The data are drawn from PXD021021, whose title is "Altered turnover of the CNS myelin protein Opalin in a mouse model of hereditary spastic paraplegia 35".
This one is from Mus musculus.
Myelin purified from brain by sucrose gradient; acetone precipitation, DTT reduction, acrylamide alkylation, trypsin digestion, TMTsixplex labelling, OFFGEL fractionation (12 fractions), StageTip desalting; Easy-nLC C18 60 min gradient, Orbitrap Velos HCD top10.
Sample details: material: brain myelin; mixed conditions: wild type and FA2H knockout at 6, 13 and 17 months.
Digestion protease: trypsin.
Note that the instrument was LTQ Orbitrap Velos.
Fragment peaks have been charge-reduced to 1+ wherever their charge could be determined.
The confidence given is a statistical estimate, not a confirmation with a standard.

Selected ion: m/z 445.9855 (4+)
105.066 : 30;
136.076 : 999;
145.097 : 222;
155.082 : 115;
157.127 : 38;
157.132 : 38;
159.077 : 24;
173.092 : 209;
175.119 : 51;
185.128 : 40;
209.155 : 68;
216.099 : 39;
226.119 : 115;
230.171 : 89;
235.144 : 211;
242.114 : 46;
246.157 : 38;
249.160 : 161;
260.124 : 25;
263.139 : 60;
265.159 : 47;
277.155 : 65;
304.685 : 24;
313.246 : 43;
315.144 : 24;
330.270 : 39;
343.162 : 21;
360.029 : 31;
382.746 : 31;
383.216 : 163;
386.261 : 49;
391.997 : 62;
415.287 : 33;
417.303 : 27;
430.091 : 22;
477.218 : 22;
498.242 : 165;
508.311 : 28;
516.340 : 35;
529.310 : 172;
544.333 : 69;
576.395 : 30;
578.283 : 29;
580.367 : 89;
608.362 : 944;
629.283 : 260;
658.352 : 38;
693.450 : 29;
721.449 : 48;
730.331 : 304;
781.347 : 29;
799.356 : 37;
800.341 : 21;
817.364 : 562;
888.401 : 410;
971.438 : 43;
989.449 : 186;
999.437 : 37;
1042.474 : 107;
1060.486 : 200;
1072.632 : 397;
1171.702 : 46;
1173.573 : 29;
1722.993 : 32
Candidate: SK(+229.16)YLATASTMDHAR
Est. probability: 0.98
Mods: a TMT 6/10/11-plex tag on K2
Monoisotopic mass: 1779.9141 Da
Error: -0.7 ppm
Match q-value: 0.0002
Taxon: Mus musculus
Measured neutral mass: 1779.913 Da
Stretches of unproven order: S1-Y3
Fragment annotation:
y1 175.119
y2 246.157
y3 383.216
y4 498.242
y5 629.283
y5++ 315.144
y6 730.331
y7 817.364
y8 888.401
y9 989.449
y10 1060.486
y11 1173.573
b3 608.362
b3++ 304.685
b4 721.449
y7-H2O 799.356
y7-NH3 800.341
y9-H2O 971.438
y10-H2O 1042.474
y11-H2O++ 578.283
a2 417.303
a3 580.367
a4 693.450
int. AT-CO 145.097
int. AT-H2O 155.082
int. LA-CO 157.132
int. AS 159.077
int. AT 173.092
int. LA 185.128
int. TAS-H2O 242.114
int. YL-CO 249.160
int. TAS 260.124
int. YL 277.155
imm. Y 136.076
tag ion 230.171